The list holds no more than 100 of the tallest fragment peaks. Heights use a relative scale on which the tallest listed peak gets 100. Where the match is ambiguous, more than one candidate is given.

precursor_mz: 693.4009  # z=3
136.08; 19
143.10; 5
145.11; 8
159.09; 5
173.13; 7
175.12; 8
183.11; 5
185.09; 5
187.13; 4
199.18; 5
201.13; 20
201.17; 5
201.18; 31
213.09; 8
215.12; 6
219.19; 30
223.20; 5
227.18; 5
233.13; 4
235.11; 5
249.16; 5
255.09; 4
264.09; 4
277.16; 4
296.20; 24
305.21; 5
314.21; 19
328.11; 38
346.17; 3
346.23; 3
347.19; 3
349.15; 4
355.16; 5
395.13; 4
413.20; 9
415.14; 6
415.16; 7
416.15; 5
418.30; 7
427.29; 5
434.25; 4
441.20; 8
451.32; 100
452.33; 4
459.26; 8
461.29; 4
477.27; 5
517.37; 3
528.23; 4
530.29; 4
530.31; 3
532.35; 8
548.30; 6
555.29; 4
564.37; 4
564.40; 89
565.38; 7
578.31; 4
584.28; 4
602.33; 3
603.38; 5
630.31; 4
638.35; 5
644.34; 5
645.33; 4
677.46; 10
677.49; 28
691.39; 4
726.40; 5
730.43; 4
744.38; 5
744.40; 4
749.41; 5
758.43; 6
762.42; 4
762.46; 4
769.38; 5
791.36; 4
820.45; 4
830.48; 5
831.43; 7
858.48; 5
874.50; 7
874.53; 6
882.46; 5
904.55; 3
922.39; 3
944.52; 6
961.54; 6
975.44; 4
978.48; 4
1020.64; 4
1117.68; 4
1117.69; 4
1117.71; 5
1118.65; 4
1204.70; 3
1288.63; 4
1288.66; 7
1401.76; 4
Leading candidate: ISLLYANVSPDDILLK(itraq8) [99%]
Elemental formula: C89[13C]7H160N21[15N]O28
Precursor error: -8.1 ppm
Matched intensity: 49%
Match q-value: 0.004
Protein: NADH-cytochrome b5 reductase (Ahy_B10g100658, A0A444WXE2)
Location: 227-242
Species: Arachis hypogaea
Assigned peaks: 136.08 -> imm(Y), 183.11 -> b2-18, 185.09 -> int(SP), 201.13 -> b2, 213.09 -> int(PD), 235.11 -> int(YA), 296.20 -> b3-18, 305.21 -> cleaved tag, 314.21 -> b3, 328.11 -> int(PDD), 349.15 -> int(YAN), 427.29 -> b4, 451.32 -> y1, 477.27 -> int(SLLY), 564.40 -> y2, 677.49 -> y3, 874.50 -> b8, 944.52 -> b9-17, 961.54 -> b9, 1020.64 -> y6, 1117.68 -> y7, 1204.70 -> y8, 1288.63 -> b12

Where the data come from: The analysed material came from Arachis hypogaea. Sample details: run type: fraction series; material: shell; extract: high-pH reversed-phase peptide fraction; itraq channels: mixed treatment conditions. Digestion enzyme: trypsin. Instrument used: TripleTOF 5600.